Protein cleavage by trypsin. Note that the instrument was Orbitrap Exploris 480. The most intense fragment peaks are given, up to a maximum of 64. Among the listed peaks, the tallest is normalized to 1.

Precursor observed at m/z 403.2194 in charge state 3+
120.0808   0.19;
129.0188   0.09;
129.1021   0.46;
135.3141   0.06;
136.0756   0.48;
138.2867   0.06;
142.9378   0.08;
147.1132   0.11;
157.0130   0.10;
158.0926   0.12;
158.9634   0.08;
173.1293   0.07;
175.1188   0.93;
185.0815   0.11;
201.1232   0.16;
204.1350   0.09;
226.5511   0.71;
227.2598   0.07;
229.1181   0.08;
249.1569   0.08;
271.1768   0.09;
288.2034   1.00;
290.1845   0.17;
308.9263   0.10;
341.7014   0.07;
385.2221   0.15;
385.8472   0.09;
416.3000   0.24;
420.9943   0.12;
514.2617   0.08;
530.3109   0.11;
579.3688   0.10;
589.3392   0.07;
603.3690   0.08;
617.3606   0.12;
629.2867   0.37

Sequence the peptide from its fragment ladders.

A neutral mass of 1206.636 Da follows from the precursor at m/z 403.2194 with charge 3+.

y series | from C-terminus | start H2O + H+ (19.018):
y1 175.1188: +156.1010 = R
y2 288.2034: +113.0846 = L/I
y3 416.3000: +128.0966 = K
y4 579.3688: +163.0688 = Y
Step from the final y ion to the whole peptide (MH+): 628.27 = an unresolved gap

The b ladder begins at 1.007 (a proton) and is read from the N-terminus:
b? 385.2221: +384.2148 = an unresolved gap
b? 514.2617: +129.0396 = E
b? 629.2867: +115.0250 = D

Reading, N- to C-terminus: <384.2148>EDYKLR (unresolved stretches are given as masses). L = Leu or Ile.

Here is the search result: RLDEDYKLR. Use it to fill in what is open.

RLD weighs 384.212, for the gap of 384.2148.
Calculated mass 1206.636 Da; observed 1206.636 Da.

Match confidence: 99%
Fragment ions:
ion	m/z
y2	288.20
y1	175.12
Imm-Y	136.08
b5	629.29
y3	416.30
y4(2+)	290.18
internal LD-CO	201.12
b3	385.22
y1-NH3	158.09
y4	579.37
y2-NH3	271.18
b4	514.26
internal LD	229.12